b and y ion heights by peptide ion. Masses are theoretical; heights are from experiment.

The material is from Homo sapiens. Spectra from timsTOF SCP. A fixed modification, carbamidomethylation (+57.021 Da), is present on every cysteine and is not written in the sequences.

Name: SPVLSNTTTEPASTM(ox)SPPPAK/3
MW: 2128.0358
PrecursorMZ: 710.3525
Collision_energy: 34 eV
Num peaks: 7
412.2554 100 y(4)
509.3082 29 y(5)
596.3402 41 y(6)
844.4233 38 y(8)
901.4625 38 b(9)
1002.4924 43 y(10)
1030.5051 45 b(10)

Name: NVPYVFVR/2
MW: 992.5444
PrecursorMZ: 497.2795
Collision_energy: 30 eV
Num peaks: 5
311.1714 11 b(3)
421.2558 16 y(3)
520.3242 41 y(4)
683.3875 35 y(5)
780.4403 100 y(6)

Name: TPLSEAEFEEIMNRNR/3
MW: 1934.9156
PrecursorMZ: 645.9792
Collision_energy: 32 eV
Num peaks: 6
312.1918 66 b(3)
690.3464 82 y(5)
728.3461 10 b(7)
769.3568 87 y(12)²⁺
812.8729 97 y(13)²⁺
869.4149 100 y(14)²⁺

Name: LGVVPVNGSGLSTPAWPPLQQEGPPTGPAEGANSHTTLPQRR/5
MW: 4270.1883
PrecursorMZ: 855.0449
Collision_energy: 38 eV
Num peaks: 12
270.1812 100 b(3)
369.2496 47 b(4)
436.2591 94 y(7)²⁺
466.3024 37 b(5)
565.3708 56 b(6)
669.3553 93 y(12)²⁺
817.9215 56 y(15)²⁺
896.9561 53 y(17)²⁺
945.4825 81 y(18)²⁺
994.0089 57 y(19)²⁺
1022.5196 65 y(20)²⁺
1087.0409 67 y(21)²⁺

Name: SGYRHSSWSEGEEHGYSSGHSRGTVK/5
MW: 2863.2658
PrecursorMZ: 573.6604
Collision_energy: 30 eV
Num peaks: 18
308.1241 65 b(3)
347.2289 41 y(3)
388.1777 76 b(7)²⁺
404.2504 58 y(4)
464.2252 39 b(4)
481.2174 58 b(8)²⁺
508.2676 58 y(10)²⁺
589.2547 38 b(10)²⁺
618.3100 100 y(12)²⁺
647.3835 21 y(6)
686.8395 13 y(13)²⁺
746.8080 32 b(13)²⁺
775.3482 36 b(7)
841.4639 53 y(8)
843.8482 35 b(15)²⁺
844.3928 34 y(16)²⁺
952.4301 33 y(18)²⁺
1015.5280 33 y(10)

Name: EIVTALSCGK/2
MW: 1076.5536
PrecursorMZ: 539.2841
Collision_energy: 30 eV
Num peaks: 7
243.1339 35 b(2)
342.2024 8 b(3)
364.1649 65 y(3)
443.2500 49 b(4)
451.1969 62 y(4)
514.2872 47 b(5)
564.2810 100 y(5)

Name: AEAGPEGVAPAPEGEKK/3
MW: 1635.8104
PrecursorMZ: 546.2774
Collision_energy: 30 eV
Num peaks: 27
201.0870 48 b(2)
275.2078 33 y(2)
329.1456 22 b(4)
344.1872 37 y(6)²⁺
379.7058 51 y(7)²⁺
426.1983 20 b(5)
428.2322 98 y(8)²⁺
461.2718 23 y(4)
463.7507 49 y(9)²⁺
555.2409 8 b(6)
590.3144 28 y(5)
606.3170 47 y(12)²⁺
612.2624 38 b(7)
654.8433 39 y(13)²⁺
683.3541 36 y(14)²⁺
687.3672 100 y(6)
711.3308 38 b(8)
718.8726 40 y(15)²⁺
758.4043 49 y(7)
782.3679 43 b(9)
783.3939 46 y(16)²⁺
855.4570 89 y(8)
879.4207 24 b(10)
926.4942 28 y(9)
950.4578 37 b(11)
1025.5626 3 y(10)
1211.6266 21 y(12)

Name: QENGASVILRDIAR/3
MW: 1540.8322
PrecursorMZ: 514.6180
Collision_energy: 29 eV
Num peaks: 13
359.2401 14 y(3)
372.2298 79 y(6)²⁺
428.7718 70 y(7)²⁺
478.3060 41 y(8)²⁺
521.8220 72 y(9)²⁺
557.3406 19 y(10)²⁺
585.8513 79 y(11)²⁺
592.3069 100 b(11)²⁺
630.3682 51 y(5)
642.8727 77 y(12)²⁺
648.8489 59 b(12)²⁺
684.3675 43 b(13)²⁺
707.3940 66 y(13)²⁺

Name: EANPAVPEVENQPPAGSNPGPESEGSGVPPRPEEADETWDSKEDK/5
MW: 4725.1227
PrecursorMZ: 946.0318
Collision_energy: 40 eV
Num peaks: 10
315.1299 31 b(3)
391.1823 100 y(3)
412.1827 54 b(4)
483.2198 55 b(5)
569.2566 74 y(9)²⁺
582.2882 55 b(6)
907.4156 60 y(7)
907.4520 64 b(9)
1014.9609 89 y(17)²⁺
1150.5375 61 b(11)

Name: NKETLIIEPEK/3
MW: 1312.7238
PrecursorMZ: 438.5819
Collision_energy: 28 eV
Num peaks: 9
276.1554 33 y(2)
372.1878 24 b(3)
373.2082 100 y(3)
473.2354 20 b(4)
502.2508 19 y(4)
586.3195 16 b(5)
615.3348 29 y(5)
699.4036 38 b(6)
728.4189 21 y(6)

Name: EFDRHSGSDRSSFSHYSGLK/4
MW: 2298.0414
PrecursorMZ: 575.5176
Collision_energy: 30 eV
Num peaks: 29
317.2183 17 y(3)
343.1562 21 b(5)²⁺
352.6899 45 y(6)²⁺
386.6723 20 b(6)²⁺
396.2060 17 y(7)²⁺
404.2504 38 y(4)
415.1830 30 b(7)²⁺
458.6990 37 b(8)²⁺
548.2463 27 b(4)
556.7722 22 y(10)²⁺
567.3137 68 y(5)
594.2631 27 b(10)²⁺
634.8228 26 y(11)²⁺
681.2951 24 b(12)²⁺
685.3052 18 b(5)
692.3362 31 y(12)²⁺
704.3726 39 y(6)
735.8522 39 y(13)²⁺
754.8293 21 b(13)²⁺
764.3630 39 y(14)²⁺
791.4046 21 y(7)
798.3453 30 b(14)²⁺
807.8790 20 y(15)²⁺
866.8748 41 b(15)²⁺
876.4084 100 y(16)²⁺
916.3907 36 b(8)
938.4730 13 y(8)
1020.4332 3 b(18)²⁺
1031.4177 14 b(9)

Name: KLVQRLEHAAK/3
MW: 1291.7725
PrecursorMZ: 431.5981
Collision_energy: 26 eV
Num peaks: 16
242.1863 33 b(2)
289.1870 50 y(3)
341.2547 56 b(3)
426.2459 45 y(4)
434.2742 32 b(7)²⁺
476.7698 51 y(8)²⁺
502.8036 55 b(8)²⁺
526.3040 51 y(9)²⁺
538.3222 22 b(9)²⁺
555.2885 74 y(5)
573.8408 75 b(10)²⁺
582.8460 100 y(10)²⁺
668.3726 35 y(6)
824.4737 40 y(7)
867.5411 51 b(7)
952.5323 28 y(8)